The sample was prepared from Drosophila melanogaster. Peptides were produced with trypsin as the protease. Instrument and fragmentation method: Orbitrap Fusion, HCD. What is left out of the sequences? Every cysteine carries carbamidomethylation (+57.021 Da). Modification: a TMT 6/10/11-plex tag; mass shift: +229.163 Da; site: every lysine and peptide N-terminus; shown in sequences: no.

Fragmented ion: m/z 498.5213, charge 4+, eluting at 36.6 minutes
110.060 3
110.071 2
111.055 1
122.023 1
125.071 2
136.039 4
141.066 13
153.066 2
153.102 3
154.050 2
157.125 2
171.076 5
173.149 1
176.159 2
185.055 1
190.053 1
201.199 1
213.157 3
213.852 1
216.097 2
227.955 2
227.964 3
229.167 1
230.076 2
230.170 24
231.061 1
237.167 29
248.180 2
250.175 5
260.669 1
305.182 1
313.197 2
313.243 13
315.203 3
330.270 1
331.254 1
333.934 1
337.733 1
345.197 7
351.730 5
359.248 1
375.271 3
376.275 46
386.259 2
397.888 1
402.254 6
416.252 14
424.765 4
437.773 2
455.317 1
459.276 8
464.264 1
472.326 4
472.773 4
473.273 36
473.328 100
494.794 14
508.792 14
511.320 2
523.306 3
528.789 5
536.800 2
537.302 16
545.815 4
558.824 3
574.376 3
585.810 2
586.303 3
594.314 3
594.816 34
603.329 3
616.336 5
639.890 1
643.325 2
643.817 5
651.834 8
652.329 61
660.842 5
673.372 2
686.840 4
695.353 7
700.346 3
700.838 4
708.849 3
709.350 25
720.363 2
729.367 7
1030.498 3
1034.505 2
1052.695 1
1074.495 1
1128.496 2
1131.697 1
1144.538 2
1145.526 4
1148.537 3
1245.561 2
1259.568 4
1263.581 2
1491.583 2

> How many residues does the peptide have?
The peptide is 12 residues long.

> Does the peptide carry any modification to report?
No reportable modification.

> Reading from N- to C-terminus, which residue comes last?
Lysine, written K.

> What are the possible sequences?
DKENAGDDNTPK
Posterior probability: 99%
Other contenders: nothing close

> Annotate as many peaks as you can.
- y2, 473.328
- b8 2+, 652.329
- y1, 376.275
- b4 2+, 473.273
- b7 2+, 594.816
- y2 2+, 237.167
- b9 2+, 709.350
- cleaved tag, 230.170
- b6 2+, 537.302
- b5 2+, 508.792
- b3 2+, 416.252
- b1, 345.197
- b6-NH3 2+, 528.789
- b2 2+, 351.730
- b8-NH3 2+, 643.817
- b9-NH3 2+, 700.838
- b9-H2O 2+, 700.346
- b7-NH3 2+, 586.303
- y3, 574.376
- b7-H2O 2+, 585.810
- b8-H2O 2+, 643.325
- int(DN), 230.076
- int(NT), 216.097
- y1-NH3, 359.248
- int(DD), 231.061
- b4-H2O 2+, 464.264
- y2-H2O, 455.317

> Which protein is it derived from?
3'-5' exonuclease (WRNexo, Q9VE86), residues 46 to 57.

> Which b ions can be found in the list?
b1, b2, b3, b4, b5, b6, b7, b8 and b9.

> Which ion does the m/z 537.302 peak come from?
At m/z 537.302: b6 2+, corresponding to the first 6 residues (DKENAG), charge 2+.